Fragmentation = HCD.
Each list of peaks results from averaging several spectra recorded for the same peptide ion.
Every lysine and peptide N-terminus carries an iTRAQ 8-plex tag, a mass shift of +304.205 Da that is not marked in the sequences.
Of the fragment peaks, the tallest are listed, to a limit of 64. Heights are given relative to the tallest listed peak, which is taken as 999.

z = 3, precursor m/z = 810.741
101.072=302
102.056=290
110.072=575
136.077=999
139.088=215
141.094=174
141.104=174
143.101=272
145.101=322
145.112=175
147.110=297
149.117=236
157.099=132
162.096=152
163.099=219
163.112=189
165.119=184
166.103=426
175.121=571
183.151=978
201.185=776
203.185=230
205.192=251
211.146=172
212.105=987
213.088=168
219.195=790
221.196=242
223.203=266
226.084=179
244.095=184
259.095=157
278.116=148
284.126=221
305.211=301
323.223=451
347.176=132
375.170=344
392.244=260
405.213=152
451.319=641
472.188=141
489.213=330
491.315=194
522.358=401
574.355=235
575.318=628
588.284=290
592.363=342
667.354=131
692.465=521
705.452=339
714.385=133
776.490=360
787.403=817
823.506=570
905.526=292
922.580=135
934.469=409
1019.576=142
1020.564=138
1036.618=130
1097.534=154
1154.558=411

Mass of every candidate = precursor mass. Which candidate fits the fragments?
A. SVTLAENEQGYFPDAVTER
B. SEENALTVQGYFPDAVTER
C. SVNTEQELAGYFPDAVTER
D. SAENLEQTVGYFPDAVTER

A
Count the b and y ions that match: 14 for A, 8 for B, 9 for C and 8 for D.

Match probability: 99%
Peak annotations: imm Q at 101.07; imm E at 102.06; imm Y at 136.08; y1 at 175.12; PDA internal at 284.13; cleaved tag at 305.21; b1 at 392.24; y3 at 405.21; b2 at 491.32; b3-H2O at 574.36; y5 at 575.32; b3 at 592.36; b4 at 705.45; b5 at 776.49; y7 at 787.40; b6 at 905.53; y8 at 934.47; b7 at 1019.58; b7 M+1 at 1020.56; y9 at 1097.53; y10 at 1154.56